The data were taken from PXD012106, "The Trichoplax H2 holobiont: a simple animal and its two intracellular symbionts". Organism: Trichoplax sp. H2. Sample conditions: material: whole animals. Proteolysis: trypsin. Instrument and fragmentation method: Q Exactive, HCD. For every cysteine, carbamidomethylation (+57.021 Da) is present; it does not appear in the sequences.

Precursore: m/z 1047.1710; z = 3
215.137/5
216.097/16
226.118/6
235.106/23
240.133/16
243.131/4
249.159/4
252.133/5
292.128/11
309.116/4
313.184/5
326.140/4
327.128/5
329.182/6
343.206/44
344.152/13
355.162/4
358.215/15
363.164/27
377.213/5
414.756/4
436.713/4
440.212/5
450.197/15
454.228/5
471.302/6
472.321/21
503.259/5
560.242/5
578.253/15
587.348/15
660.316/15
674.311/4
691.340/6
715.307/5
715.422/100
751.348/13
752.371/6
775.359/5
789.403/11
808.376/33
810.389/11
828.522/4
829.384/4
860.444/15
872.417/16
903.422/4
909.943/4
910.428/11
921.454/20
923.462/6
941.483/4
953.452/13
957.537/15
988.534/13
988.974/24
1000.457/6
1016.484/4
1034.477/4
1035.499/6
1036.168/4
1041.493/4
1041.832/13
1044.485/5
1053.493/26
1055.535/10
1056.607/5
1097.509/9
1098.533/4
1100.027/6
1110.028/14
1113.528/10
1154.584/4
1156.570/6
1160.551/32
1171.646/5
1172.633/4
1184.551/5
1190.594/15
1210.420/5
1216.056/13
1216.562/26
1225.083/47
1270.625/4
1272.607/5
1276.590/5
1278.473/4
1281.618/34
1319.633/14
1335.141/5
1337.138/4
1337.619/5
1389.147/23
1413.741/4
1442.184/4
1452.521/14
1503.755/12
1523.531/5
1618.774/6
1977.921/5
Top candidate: AYQSQIETLEASAEDLAESDKASDDVVVR (0.99)
Modifications: none; Chemical formula: C131H211N35O54; Calculated mass: 3138.4841 Da; Explained intensity: 52%; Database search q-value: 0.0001; Protein match: Nesprin-1 (TRIADDRAFT_62826, B3SF03); Residues: 77-105; Measured neutral mass: 3138.491 Da; Residues whose order the peaks leave open: A1-Y2, A13-E14, L16-A17, S19-D20, S23-D24, V26-R29
Fragment ions: 215.137 (int(TL)); 216.097 (int(QS)); 235.106 (b2); 243.131 (int(IE)); 292.128 (int(YQ)); 329.182 (int(SQI)); 344.152 (int(QSQ)); 363.164 (b3); 450.197 (b4); 472.321 (y4); 560.242 (b5-H2O); 578.253 (b5); 587.348 (y5); 660.316 (y12^2); 674.311 (b6-NH3); 691.340 (b6); 752.371 (y14^2); 789.403 (y7); 860.444 (y8); 903.422 (b8-H2O); 909.943 (y17^2); 953.452 (y18^2); 988.534 (y9); 988.974 (y19^2); 1016.484 (b9-H2O); 1041.493 (parent-NH3^3); 1041.832 (parent-NH3^3+i); 1044.485 (y20-H2O^2); 1053.493 (y20^2); 1110.028 (y21^2); 1160.551 (y22^2); 1190.594 (y11); 1216.056 (y23-H2O^2); 1216.562 (b11-H2O); 1225.083 (y23^2); 1272.607 (y24-H2O^2); 1281.618 (y24^2); 1319.633 (y12); 1337.138 (y25-NH3^2); 1389.147 (y26^2); 1503.755 (y14); 1618.774 (y15)